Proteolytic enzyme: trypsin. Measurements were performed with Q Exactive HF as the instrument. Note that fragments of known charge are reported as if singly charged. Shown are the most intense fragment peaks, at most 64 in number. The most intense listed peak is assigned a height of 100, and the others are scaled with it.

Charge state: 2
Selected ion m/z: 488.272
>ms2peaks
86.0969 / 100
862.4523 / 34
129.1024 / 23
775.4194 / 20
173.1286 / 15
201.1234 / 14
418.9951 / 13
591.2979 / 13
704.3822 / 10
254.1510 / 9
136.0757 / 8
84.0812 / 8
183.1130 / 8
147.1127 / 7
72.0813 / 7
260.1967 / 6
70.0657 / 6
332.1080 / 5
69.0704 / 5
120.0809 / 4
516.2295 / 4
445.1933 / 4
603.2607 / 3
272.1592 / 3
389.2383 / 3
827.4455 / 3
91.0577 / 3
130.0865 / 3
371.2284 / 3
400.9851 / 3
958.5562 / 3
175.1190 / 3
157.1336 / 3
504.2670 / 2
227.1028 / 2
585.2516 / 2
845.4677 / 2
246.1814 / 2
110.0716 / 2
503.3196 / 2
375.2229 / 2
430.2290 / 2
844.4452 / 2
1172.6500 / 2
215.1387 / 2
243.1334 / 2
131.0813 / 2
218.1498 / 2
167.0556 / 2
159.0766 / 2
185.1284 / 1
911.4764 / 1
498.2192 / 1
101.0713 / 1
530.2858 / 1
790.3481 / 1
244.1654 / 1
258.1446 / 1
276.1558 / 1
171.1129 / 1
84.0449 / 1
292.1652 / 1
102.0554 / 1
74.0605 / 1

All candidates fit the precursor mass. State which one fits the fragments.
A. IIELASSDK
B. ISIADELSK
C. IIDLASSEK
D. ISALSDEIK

D
How many b and y ions match? 2 for A, 5 for B, 3 for C and 10 for D.

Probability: 0.99
Peak assignments:
84.04 → E-H2O immonium
84.08 → K-NH3 immonium
86.10 → L/I immonium
102.06 → E immonium
129.10 → y1-H2O
130.09 → y1-NH3
131.08 → int SA-CO
147.11 → y1
157.13 → int AL-CO
159.08 → int SA
173.13 → a2
183.11 → b2-H2O
185.13 → int AL
201.12 → b2
215.14 → int EI-CO
243.13 → int EI
244.17 → a3
254.15 → b3-H2O
260.20 → y2
272.16 → b3
332.11 → int SDE
371.23 → y3-H2O
389.24 → y3
445.19 → int LSDE
504.27 → y4
591.30 → y5
704.38 → y6
775.42 → y7
844.45 → y8-H2O
862.45 → y8